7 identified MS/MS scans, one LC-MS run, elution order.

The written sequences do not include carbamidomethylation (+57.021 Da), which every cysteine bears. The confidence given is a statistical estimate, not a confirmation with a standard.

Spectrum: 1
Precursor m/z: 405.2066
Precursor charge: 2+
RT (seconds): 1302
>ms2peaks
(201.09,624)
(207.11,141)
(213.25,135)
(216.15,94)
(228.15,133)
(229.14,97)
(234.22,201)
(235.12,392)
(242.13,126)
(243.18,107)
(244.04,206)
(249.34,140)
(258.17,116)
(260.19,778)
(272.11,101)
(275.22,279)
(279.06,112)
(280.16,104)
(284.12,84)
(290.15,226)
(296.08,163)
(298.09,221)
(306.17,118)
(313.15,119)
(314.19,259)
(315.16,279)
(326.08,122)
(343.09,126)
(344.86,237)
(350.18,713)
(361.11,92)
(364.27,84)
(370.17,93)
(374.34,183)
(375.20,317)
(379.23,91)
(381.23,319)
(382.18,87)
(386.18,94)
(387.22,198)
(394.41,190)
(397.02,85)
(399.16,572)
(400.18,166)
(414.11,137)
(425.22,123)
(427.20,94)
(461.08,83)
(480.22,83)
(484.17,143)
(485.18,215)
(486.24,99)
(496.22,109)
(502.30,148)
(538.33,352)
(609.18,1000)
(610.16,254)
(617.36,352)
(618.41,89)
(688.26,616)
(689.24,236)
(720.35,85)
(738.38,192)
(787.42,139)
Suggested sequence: AEAYDLK (95%)
Theoretical neutral mass: 808.3967 Da | Bonds covered: 5 of 6
Peak labels:
b2	201.09
a3	244.04
y2	260.19
b3	272.11
y3	375.20
y4	538.33
y5	609.18
y5 isotope	610.16
y6-H2O	720.35
y6	738.38

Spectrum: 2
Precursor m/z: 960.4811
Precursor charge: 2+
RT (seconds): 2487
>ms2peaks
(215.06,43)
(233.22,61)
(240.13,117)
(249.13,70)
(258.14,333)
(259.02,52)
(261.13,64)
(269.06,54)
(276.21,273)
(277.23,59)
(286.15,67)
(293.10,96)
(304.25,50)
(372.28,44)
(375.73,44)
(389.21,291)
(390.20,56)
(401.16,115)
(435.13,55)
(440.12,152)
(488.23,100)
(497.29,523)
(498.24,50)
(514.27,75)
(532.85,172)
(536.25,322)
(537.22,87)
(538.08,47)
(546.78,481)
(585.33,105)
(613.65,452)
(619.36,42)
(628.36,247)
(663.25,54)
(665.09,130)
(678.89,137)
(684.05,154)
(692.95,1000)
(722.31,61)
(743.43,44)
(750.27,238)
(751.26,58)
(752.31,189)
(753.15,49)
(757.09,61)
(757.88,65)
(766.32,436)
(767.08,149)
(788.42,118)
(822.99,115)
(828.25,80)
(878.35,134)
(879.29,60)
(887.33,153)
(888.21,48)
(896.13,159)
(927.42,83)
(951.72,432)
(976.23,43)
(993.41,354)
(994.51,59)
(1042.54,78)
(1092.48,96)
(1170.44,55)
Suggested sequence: ERDLVHQDVYEFLEK (99%)
Theoretical neutral mass: 1918.9425 Da | Bonds covered: 12 of 14
Peak labels:
a2	258.14
b2-NH3	269.06
y2	276.21
b2	286.15
y3-NH3	372.28
y3	389.21
y3 isotope	390.20
b3	401.16
b8 2+ or b4-NH3	497.29
b4	514.27
y4	536.25
y4 isotope	537.22
b9 2+	546.78
a5	585.33
b10 2+	628.36
y5	665.09
b11 2+	692.95
a6	722.31
b6	750.27
b6 isotope	751.26
b12 2+	766.32
b13 2+	822.99
y6	828.25
b7	878.35
b7 isotope	879.29
y14 2+	896.13
y7	927.42
prec-H2O 2+	951.72
b8	993.41
b8 isotope	994.51
y8	1042.54
b9	1092.48
y9	1170.44

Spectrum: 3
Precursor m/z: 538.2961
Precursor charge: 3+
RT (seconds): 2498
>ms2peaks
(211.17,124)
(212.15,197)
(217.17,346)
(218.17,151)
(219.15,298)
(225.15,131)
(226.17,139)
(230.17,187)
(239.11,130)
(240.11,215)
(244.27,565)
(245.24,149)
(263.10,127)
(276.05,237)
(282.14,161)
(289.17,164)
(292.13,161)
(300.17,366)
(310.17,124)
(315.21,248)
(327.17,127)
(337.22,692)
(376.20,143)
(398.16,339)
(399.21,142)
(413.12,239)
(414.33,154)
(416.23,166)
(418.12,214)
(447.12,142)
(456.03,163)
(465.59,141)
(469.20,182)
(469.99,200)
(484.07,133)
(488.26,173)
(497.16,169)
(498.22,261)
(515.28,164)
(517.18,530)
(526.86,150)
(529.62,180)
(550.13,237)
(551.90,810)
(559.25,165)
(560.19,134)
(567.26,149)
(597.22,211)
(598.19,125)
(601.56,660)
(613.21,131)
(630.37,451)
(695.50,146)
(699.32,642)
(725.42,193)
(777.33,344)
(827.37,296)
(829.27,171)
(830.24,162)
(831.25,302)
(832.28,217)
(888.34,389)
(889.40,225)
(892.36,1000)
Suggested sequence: TGAVSVPIYQVSTYK (90%)
Theoretical neutral mass: 1611.8508 Da | Bonds covered: 7 of 14
Peak labels:
b3	230.17
y2-H2O	292.13
y2	310.17
b5-H2O	398.16
b5	416.23
b6-H2O	497.16
y4	498.22
b6	515.28
y5	597.22
b12 2+	601.56
b8 or y6	725.42
y7 or b9	888.34

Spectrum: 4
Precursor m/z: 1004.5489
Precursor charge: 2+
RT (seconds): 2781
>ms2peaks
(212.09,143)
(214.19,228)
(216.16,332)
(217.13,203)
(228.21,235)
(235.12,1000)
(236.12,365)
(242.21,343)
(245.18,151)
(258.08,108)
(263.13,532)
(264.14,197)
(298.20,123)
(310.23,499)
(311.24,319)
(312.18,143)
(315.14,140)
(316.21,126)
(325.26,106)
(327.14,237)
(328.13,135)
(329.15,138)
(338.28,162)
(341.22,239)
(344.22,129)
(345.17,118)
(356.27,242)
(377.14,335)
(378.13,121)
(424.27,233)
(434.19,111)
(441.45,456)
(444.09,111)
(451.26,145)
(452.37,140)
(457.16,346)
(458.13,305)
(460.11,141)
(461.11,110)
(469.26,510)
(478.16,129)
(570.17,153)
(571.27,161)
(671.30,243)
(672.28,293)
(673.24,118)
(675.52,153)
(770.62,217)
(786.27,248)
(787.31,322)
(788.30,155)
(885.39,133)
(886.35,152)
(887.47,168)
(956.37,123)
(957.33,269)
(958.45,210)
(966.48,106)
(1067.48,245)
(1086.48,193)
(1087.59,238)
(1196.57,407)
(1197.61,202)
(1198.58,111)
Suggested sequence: KVQLPFVETYQAAGTLSR (90%)
Theoretical neutral mass: 2007.0789 Da | Bonds covered: 6 of 17
Peak labels:
b2	228.21
b3-H2O	338.28
b3	356.27
b4-H2O	451.26
b4	469.26
y14 2+	770.62
y9	966.48
y10	1067.48
y11	1196.57
y11 isotope	1197.61

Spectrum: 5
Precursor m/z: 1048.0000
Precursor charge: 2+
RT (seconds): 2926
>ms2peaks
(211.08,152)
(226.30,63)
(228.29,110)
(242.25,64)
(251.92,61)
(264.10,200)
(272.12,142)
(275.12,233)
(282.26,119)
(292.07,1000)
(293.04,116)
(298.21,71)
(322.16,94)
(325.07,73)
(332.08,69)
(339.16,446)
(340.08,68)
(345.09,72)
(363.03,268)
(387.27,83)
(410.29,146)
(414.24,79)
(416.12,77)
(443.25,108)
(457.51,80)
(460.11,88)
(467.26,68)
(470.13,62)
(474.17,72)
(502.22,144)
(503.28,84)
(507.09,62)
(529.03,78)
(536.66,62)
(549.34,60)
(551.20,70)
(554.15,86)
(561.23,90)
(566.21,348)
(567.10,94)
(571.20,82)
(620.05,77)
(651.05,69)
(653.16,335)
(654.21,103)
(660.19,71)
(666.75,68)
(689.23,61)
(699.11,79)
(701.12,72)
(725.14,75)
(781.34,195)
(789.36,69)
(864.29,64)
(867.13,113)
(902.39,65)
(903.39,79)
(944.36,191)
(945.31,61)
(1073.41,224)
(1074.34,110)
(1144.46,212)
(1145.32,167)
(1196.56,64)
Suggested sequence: YQAPIQYSAEYQSPFFR (99%)
Theoretical neutral mass: 2093.9847 Da | Bonds covered: 12 of 16
Peak labels:
a2	264.10
b2	292.07
y2	322.16
b3-H2O	345.09
b3	363.03
b4-NH3	443.25
b4	460.11
y4	566.21
y4 isotope	567.10
y5	653.16
y5 isotope	654.21
b6	701.12
y6	781.34
b7	864.29
y14 2+	867.13
y15 2+	902.39
y7	944.36
y7 isotope	945.31
y8	1073.41
y8 isotope	1074.34
y9	1144.46
y9 isotope	1145.32

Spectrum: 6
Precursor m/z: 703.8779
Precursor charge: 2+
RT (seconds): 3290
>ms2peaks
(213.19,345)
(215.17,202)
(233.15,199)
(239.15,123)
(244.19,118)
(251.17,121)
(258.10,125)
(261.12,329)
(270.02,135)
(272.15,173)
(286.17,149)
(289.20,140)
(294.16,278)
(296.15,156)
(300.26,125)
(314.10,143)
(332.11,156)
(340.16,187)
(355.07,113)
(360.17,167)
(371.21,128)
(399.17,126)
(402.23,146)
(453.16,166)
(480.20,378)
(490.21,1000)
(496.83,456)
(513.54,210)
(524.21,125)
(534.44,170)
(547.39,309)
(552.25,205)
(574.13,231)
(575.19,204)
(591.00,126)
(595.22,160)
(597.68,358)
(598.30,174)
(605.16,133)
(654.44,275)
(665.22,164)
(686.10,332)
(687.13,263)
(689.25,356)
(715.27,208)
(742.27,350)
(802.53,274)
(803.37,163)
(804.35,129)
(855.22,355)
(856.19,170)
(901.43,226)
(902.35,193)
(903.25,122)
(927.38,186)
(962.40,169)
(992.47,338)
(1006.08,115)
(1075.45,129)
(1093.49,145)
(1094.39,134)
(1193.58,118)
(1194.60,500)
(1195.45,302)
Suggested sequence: VITTHLFDWFK (99%)
Theoretical neutral mass: 1405.7394 Da | Bonds covered: 9 of 10
Peak labels:
b2	213.19
a3	286.17
y2	294.16
b3-H2O	296.15
b3	314.10
y3	480.20
y7 2+	496.83
y8 2+	547.39
b5	552.25
y4	595.22
y9 2+	597.68
y10 2+	654.44
b6	665.22
y5	742.27
y6	855.22
y6 isotope	856.19
b8	927.38
y7	992.47
y8-H2O	1075.45
y8	1093.49
y9	1194.60
y9 isotope	1195.45

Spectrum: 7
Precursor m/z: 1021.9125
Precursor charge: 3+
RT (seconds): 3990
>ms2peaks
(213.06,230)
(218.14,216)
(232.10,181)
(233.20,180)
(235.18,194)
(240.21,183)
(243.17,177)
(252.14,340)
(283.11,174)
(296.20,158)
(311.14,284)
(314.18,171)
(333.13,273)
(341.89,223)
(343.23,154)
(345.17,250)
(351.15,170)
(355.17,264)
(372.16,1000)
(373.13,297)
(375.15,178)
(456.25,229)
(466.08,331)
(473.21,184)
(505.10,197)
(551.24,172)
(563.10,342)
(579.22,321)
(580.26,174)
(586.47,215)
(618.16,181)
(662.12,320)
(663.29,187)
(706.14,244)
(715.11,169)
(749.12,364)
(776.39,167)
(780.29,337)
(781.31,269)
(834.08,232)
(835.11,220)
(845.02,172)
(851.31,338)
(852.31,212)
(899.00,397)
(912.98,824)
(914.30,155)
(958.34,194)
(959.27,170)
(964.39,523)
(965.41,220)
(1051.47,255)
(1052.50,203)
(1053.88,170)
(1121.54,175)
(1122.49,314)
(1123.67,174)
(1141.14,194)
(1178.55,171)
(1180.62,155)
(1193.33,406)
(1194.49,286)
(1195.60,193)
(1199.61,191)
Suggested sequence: HNVDIPHIVLAWYLARPEIDILIPGAK (90%)
Theoretical neutral mass: 3062.7069 Da | Bonds covered: 8 of 26
Peak labels:
y2	218.14
y5 2+	243.17
b2	252.14
b3-H2O	333.13
b3	351.15
y4-NH3	355.17
y4	372.16
y4 isotope	373.13
b4	466.08
b5	579.22
b13 2+	780.29
y10-NH3	1051.47
y10-NH3 isotope	1052.50
b10-NH3	1121.54

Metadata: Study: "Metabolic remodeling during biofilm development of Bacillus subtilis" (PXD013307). The biological material was derived from Bacillus subtilis subsp. subtilis NCIB 3610 = ATCC 6051 = DSM 10. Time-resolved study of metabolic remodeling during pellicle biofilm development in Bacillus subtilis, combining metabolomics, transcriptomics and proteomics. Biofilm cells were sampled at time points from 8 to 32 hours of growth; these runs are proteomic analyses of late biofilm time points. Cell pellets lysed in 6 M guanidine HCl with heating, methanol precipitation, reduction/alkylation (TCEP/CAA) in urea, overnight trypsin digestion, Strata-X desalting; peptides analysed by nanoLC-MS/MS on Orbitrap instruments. The sample: strain: NCIB 3610; material: pellicle biofilm cells; time: 28 h. The proteins were cleaved with trypsin. Fragmentation | HCD. Fragments were measured at unit resolution, so match them within 0.5 m/z.